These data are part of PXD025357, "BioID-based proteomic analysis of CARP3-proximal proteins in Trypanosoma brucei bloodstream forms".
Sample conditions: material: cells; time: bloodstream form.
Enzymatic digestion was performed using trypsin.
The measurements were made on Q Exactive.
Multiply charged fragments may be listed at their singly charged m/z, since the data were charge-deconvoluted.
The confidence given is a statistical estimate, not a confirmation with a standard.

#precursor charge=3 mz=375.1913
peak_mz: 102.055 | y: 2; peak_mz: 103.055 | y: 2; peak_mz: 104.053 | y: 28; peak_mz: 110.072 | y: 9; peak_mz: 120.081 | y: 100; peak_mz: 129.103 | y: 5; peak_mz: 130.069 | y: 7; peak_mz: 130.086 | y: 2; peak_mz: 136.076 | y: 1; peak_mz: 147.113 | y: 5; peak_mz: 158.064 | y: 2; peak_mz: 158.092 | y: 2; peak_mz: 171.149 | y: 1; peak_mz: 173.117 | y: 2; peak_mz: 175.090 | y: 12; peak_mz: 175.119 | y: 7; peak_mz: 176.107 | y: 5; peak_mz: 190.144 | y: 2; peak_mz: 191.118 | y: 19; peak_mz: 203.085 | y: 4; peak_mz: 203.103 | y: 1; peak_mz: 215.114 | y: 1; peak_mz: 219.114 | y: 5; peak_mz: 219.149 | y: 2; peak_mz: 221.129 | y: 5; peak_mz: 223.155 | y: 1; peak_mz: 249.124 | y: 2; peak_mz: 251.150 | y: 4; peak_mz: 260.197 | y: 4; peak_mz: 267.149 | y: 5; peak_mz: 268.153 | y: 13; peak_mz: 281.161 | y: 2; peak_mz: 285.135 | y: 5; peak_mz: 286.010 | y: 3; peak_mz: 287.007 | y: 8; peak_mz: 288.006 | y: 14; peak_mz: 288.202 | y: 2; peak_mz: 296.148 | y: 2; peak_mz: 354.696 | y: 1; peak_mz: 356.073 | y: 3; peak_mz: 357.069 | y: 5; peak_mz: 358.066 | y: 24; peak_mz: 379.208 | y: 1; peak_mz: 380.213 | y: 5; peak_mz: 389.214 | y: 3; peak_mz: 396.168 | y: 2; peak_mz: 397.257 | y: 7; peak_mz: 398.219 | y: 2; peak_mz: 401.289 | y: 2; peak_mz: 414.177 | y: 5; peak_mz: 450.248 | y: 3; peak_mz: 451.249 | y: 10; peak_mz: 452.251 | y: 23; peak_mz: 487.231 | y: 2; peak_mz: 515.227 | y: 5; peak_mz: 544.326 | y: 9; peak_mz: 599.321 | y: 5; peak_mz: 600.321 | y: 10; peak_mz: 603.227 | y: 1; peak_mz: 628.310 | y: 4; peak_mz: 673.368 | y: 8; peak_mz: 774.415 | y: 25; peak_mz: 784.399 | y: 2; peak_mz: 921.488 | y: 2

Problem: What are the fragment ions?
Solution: 102.055 E immonium, 104.053 M immonium, 110.072 H immonium, 120.081 F immonium, 129.103 y1-H2O, 130.086 y1-NH3, 147.113 y1, 175.090 a2, 191.118 internal-AF-CO, 203.085 b2, 219.114 internal-AF, 221.129 internal-FT-CO, 223.155 internal-HL-CO, 249.124 internal-FT, 251.150 internal-HL, 260.197 y2, 285.135 internal-FH, 396.168 internal-EFH-H2O, 397.257 y3, 398.219 internal-FHL, 414.177 internal-EFH, 515.227 internal-TEFH, 544.326 y4, 673.368 y5, 774.415 y6, 921.488 y7

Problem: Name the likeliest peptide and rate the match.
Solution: {"MAFTEFHLK": "99%"}

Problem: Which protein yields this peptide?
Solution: Uncharacterized protein (Tb11.01.1020, Q384A3), residues 54 to 62.

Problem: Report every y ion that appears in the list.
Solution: y1, y2, y3, y4, y5, y6 and y7.

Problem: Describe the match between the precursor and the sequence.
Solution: With a calculated m/z of 375.1917, the error comes to -1.0 ppm.